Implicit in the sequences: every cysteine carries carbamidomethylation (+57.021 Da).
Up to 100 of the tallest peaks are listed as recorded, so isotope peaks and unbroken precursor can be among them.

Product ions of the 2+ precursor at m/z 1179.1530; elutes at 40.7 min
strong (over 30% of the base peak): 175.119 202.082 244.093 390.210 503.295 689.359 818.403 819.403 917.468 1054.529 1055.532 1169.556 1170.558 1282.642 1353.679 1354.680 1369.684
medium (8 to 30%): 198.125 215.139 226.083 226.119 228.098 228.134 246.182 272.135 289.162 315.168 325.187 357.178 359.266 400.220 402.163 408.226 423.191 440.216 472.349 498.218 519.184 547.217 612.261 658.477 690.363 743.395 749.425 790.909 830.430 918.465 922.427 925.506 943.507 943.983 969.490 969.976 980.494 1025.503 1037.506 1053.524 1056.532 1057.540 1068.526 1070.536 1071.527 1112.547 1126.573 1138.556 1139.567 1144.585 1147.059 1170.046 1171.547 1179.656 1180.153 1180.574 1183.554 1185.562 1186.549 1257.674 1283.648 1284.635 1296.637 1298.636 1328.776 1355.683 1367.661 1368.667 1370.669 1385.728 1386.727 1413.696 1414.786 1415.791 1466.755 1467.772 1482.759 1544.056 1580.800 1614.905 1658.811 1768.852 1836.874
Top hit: KVGN(+0.98)TELSISNLQSADQVLLVK (confidence 95%)
PTMs: deamidation on N4
Intensity explained: 15%
Bond coverage: 11 of 21
Species: Flavobacterium johnsoniae
Measured neutral mass: 2356.291 Da
Interpreted peaks:
| m/z | ion |
|---|---|
| 246.182 | y2 |
| 359.266 | y3 |
| 400.220 | b4 |
| 472.349 | y4 |
| 743.395 | b7 |
| 830.430 | b8 |
| 925.506 | b9-H2O |
| 943.507 | b9 |
| 1126.573 | b11-H2O |
| 1144.585 | b11 |
| 1257.674 | b12 |
| 1385.728 | b13 |
| 1386.727 | b13 iso1 |
| 1414.786 | y13 |
| 1415.791 | y13 iso1 |
| 1614.905 | y15 |
| 1658.811 | b16 |
| 1768.852 | b17-H2O |

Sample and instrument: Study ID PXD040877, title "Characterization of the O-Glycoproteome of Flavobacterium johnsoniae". The sample is from Flavobacterium johnsoniae UW101. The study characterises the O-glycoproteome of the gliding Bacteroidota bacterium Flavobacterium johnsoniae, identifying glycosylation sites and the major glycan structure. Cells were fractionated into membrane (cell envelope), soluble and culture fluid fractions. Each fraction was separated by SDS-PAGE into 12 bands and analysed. Recorded for this sample: strain: UW101; extract: SDS-PAGE gel bands, trypsin digest. The proteins were cleaved with trypsin. Instrument used: Orbitrap Fusion Lumos.